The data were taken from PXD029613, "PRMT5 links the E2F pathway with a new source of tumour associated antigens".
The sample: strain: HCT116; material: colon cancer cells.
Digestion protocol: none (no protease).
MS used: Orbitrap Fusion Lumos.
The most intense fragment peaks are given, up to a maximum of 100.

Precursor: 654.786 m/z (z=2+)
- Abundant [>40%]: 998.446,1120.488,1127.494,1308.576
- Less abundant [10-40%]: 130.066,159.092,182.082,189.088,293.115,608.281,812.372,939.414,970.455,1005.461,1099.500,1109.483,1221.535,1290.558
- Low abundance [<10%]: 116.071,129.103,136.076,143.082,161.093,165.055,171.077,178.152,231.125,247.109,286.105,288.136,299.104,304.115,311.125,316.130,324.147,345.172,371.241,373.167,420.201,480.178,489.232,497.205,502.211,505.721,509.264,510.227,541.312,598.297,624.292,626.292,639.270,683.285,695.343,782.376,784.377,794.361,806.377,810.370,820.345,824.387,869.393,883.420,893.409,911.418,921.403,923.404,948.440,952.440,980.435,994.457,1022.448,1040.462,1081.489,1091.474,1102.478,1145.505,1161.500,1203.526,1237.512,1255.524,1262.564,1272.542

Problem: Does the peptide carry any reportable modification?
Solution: No, nothing to report.

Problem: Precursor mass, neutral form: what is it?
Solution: The m/z less the proton mass (1.00728), all multiplied by 2, is 1307.557 Da.

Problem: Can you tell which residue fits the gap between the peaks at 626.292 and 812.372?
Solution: That is a gap of 186.080, so it matches tryptophan (W) (residue mass 186.079).

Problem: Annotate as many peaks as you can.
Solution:
immonium Y	136.076
immonium W	159.092
a2	161.093
b2-H2O	171.077
y1	182.082
b2	189.088
b3-H2O	286.105
internal WE-CO	288.136
y2-H2O	293.115
b3	304.115
y2	311.125
internal WE	316.130
internal HW	324.147
internal WW-CO	345.172
internal WW	373.167
b5	489.232
y3	497.205
internal WWE	502.211
internal GKHW	509.264
internal HWW	510.227
a6	598.297
b6-H2O	608.281
b6	626.292
internal HWWE	639.270
y4	683.285
a7	784.377
b7-H2O	794.361
b7	812.372
y5	820.345
y6	948.440
a8	970.455
b8-H2O	980.435
b8	998.446
y7	1005.461
a9	1099.500
y8-H2O	1102.478
b9-H2O	1109.483
y8	1120.488
b9	1127.494
y9-H2O	1203.526
y9	1221.535
p	1308.576

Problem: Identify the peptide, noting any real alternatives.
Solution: STDGKHWWEY - secure

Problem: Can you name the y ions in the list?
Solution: y1, y2, y3, y4, y5, y6, y7, y8 and y9.

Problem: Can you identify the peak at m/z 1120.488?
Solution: m/z 1120.488 corresponds to y8, i.e. the last 8 residues (DGKHWWEY), charge 1+.